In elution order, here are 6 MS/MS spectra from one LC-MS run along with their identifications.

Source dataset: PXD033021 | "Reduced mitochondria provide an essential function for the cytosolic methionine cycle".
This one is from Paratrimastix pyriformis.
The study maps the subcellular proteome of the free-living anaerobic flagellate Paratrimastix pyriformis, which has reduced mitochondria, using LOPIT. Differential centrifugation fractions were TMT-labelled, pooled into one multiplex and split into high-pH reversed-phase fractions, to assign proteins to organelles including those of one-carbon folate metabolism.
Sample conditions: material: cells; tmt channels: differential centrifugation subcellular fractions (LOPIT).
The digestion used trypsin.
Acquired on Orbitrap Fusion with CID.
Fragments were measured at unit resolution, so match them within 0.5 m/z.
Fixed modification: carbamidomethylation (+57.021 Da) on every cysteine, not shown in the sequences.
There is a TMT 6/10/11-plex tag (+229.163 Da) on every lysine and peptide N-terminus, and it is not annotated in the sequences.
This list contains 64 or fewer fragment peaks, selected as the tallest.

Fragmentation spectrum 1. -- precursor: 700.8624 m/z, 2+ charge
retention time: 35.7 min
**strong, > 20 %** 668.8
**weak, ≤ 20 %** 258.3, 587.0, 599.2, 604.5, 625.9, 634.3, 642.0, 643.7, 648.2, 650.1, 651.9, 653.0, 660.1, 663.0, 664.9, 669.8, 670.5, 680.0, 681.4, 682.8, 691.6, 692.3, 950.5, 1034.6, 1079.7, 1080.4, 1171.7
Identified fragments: 950.5 -> b6; 1079.7 -> b7 +E
Likeliest peptide: HQNELVEM(+15.99)R - 0.90
Matched intensity: 4%; Source protein: V-type proton ATPase subunit a (PAPYR_10425, A0ABQ8U8U1)

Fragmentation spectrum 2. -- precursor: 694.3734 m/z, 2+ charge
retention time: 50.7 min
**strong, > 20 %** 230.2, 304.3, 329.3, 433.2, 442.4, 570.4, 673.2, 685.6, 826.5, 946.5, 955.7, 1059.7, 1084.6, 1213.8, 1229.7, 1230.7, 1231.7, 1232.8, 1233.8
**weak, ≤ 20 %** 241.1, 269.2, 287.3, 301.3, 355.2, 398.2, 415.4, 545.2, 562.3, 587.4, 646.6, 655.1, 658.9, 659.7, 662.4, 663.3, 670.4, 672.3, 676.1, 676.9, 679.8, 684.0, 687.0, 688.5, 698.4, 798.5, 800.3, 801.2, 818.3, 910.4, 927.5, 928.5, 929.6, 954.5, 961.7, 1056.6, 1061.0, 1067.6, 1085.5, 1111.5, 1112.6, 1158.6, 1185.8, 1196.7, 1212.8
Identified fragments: 304.3 -> y2 +ER; 433.2 -> y3 +E; 562.3 -> y4 +E; 818.3 -> y6 +QQ; 946.5 -> y7 +Q; 1059.7 -> y8 +L; 329.3 -> b1 +V; 442.4 -> b2 +L; 570.4 -> b3 +Q; 698.4 -> b4 +Q; 826.5 -> b5 +Q; 955.7 -> b6 +E; 1084.6 -> b7 +E; 1213.8 -> b8 +E; 287.3 -> y2-NH3; 415.4 -> y3-H2O; 672.3 -> y5-H2O; 800.3 -> y6-H2O; 928.5 -> y7-H2O; 1067.6 -> b7-NH3; 1196.7 -> b8-NH3; 301.3 -> a1; 670.4 -> a4; 927.5 -> a6; 1056.6 -> a7; 685.6 -> precursor-H2O++; 1085.5 -> b7 M+1
Likeliest peptide: VLQQQEEER - 0.99
Matched intensity: 69%; Source protein: Uncharacterized protein (PAPYR_629, A0ABQ8UZ27)

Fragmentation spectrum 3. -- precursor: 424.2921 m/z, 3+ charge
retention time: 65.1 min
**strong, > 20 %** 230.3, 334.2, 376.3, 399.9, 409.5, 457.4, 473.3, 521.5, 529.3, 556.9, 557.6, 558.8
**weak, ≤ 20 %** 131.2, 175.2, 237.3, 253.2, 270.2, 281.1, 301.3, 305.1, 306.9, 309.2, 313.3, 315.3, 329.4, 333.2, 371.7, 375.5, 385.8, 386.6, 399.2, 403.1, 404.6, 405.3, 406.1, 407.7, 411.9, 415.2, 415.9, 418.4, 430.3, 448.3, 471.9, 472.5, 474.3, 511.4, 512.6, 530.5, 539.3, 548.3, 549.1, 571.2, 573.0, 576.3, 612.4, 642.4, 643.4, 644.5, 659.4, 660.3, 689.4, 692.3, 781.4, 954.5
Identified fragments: 376.3 -> y1 +K; 473.3 -> y2 +P; 237.3 -> y2++; 371.7 -> y4++ +RL; 415.2 -> y5++ +S; 471.9 -> y6++ +L; 329.4 -> b1 +V; 529.3 -> b3 +LS; 399.9 -> b5++ +RL; 448.3 -> b6++ +P; 511.4 -> b3-H2O; 334.2 -> b4-H2O++; 301.3 -> a1; 418.4 -> precursor-H2O+++; 474.3 -> y2 M+1; 530.5 -> b3 M+1
Likeliest peptide: VLSRLPK - 0.90
Matched intensity: 39%

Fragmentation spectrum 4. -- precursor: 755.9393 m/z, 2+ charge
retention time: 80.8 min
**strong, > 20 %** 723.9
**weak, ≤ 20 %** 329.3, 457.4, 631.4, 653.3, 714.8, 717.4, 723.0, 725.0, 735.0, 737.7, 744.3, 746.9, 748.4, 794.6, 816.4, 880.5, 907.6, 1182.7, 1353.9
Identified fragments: 631.4 -> y4; 794.6 -> y5 +Y; 329.3 -> b1 +V; 457.4 -> b2 +Q; 717.4 -> b4 +M(+15.99)I; 880.5 -> b5 +Y; 746.9 -> precursor-H2O++
Likeliest peptide: VQM(+15.99)IYPASK - 0.90
Matched intensity: 14%; Source protein: Scavenger mRNA decapping enzyme (PAPYR_3683, A0ABQ8UPB1)

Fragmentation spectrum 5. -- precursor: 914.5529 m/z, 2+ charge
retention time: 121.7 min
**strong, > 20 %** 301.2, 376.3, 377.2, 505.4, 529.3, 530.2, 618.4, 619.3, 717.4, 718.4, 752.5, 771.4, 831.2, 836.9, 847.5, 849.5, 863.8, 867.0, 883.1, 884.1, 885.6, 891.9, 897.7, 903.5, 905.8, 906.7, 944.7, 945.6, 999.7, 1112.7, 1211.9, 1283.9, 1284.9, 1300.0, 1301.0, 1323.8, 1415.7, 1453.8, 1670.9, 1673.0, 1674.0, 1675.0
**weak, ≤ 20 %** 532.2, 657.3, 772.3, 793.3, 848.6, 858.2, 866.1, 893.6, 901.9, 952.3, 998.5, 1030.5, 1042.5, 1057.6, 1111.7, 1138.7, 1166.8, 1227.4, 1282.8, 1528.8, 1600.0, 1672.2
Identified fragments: 376.3 -> y1 +K; 505.4 -> y2 +E; 618.4 -> y3 +L; 717.4 -> y4 +V; 944.7 -> y6 +NI; 1057.6 -> y7 +I; 1300.0 -> y9 +QN; 301.2 -> b1 +A; 529.3 -> b3 +LD; 657.3 -> b4 +Q; 771.4 -> b5 +N; 998.5 -> b7 +IN; 1111.7 -> b8 +I; 1323.8 -> b10 +VL; 1282.8 -> y9-NH3; 905.8 -> precursor-H2O++; 718.4 -> y4 M+1; 945.6 -> y6 M+1
Likeliest peptide: ALDQNINIVLEK - 0.99
Matched intensity: 33%; Source protein: U6 snRNA-associated Sm-like protein LSm8 (LSM8, A0ABQ8UC49)

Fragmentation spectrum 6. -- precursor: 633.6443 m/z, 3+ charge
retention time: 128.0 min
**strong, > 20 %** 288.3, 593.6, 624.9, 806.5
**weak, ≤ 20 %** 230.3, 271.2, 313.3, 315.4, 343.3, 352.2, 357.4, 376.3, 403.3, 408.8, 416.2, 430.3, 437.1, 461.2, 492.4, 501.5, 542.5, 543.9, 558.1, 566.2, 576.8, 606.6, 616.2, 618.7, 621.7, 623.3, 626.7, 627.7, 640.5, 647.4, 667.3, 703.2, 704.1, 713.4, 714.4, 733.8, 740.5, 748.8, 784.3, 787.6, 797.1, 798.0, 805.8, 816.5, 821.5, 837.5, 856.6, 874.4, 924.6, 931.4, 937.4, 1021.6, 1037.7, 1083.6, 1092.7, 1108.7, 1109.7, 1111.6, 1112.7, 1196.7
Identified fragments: 288.3 -> y2 +LR; 403.3 -> y3 +D; 566.2 -> y4 +Y; 703.2 -> y5 +H; 816.5 -> y6 +I; 408.8 -> y6++; 931.4 -> y7 +D; 492.4 -> b2 +MM; 623.3 -> b3 +M; 821.5 -> b5 +PT; 1083.6 -> b7 +FD; 542.5 -> b7++; 1196.7 -> b8 +I; 806.5 -> b11++ +HYD; 271.2 -> y2-NH3; 704.1 -> y5 M+1
Likeliest peptide: MMMPTFDIHYDLR - 0.99
Matched intensity: 47%; Source protein: tRNA-dihydrouridine(16/17) synthase [NAD(P)(+)] (PAPYR_6234, A0ABQ8UJJ8)